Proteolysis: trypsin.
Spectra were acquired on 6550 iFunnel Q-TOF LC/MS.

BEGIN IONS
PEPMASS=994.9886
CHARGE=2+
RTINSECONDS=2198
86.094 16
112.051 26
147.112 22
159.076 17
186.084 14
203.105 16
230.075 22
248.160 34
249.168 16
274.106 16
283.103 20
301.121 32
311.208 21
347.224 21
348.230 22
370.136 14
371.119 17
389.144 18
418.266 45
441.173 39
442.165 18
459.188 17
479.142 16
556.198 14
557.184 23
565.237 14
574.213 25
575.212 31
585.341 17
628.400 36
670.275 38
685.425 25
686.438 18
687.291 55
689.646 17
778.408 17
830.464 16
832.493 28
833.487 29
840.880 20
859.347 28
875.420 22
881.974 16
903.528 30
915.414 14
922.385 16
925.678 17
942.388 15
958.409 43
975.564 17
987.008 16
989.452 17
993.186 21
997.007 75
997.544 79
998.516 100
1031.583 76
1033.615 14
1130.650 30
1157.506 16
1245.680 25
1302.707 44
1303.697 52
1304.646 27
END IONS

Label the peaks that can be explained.
y1 +K 147.11, y2 +T 248.16, y3 +V 347.22, y4 +A 418.27, y6 +PI 628.40, y7 +G 685.43, y8 +F 832.49, y9 +A 903.53, y11 +GA 1031.58, y12 +V 1130.65, y13 +D 1245.68, y14 +G 1302.71, b2 +DN 230.08, b5 +ASA 459.19, b6 +D 574.21, b7 +I 687.29, b9 +GD 859.35, b10 +V 958.41, b13 +GAA 1157.51, b3-H2O 283.10, b4-H2O 370.14, b4-NH3 371.12, b5-H2O 441.17, b5-NH3 442.17, b6-H2O 556.20, b6-NH3 557.18, b7-NH3 670.28, internal AS 159.08, L/I immonium 86.09

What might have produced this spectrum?
DNASADIGDVGAAFGPIAVTK
Conf.: confident
Other contenders: none